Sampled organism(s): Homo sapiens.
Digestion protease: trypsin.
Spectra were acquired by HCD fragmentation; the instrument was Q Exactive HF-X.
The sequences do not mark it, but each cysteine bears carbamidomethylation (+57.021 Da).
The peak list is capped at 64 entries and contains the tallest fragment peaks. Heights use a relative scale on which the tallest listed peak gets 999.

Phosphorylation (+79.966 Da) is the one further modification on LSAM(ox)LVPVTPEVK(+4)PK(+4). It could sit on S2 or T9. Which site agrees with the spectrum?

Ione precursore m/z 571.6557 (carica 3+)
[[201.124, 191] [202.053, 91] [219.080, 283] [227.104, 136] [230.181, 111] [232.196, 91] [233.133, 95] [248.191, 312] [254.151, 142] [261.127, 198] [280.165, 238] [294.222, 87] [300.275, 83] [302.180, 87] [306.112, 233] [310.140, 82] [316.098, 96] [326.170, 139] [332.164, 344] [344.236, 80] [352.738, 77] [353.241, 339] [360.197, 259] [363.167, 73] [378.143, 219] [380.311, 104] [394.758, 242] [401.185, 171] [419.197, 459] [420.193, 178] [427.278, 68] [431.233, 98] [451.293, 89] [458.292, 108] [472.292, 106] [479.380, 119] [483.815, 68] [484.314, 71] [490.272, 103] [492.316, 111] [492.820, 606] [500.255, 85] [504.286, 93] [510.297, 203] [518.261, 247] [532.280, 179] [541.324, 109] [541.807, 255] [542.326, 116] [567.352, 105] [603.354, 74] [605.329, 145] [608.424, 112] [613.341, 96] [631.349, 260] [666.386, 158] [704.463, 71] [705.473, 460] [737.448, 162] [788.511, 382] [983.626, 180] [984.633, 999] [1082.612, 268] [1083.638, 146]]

T9, not S2, is consistent with b(4) at 419.197, b(6) at 631.349 and y(9) at 1082.612. It is on T9, making the peptide LSAM(ox)LVPVT(ph)PEVK(+4)PK(+4).

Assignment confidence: near certain
What each peak is: 201.124 = b(2); 219.080 = internal AM(ox); 227.104 = internal PE; 230.181 = y(2)-H2O; 232.196 = internal VK(+4); 233.133 = internal M(ox)L-CO; 248.191 = y(2); 254.151 = b(3)-H2O; 261.127 = internal M(ox)L; 306.112 = internal SAM(ox); 326.170 = internal PEV; 332.164 = internal AM(ox)L; 344.236 = y(6)-H2O²⁺; 353.241 = y(6)²⁺; 360.197 = internal M(ox)LV; 378.143 = internal PVT(ph); 380.311 = y(3); 394.758 = y(7)-H3PO4²⁺; 401.185 = b(4)-H2O; 419.197 = b(4); 431.233 = internal AM(ox)LV; 458.292 = internal PEVK(+4); 479.380 = y(4); 492.820 = y(9)-H3PO4²⁺; 504.286 = a(5); 532.280 = b(5); 541.807 = y(9)²⁺; 567.352 = b(6)-CH4SO; 603.354 = a(6); 608.424 = y(5); 613.341 = b(6)-H2O; 631.349 = b(6); 705.473 = y(6); 788.511 = y(7)-H3PO4; 984.633 = y(9)-H3PO4; 1082.612 = y(9)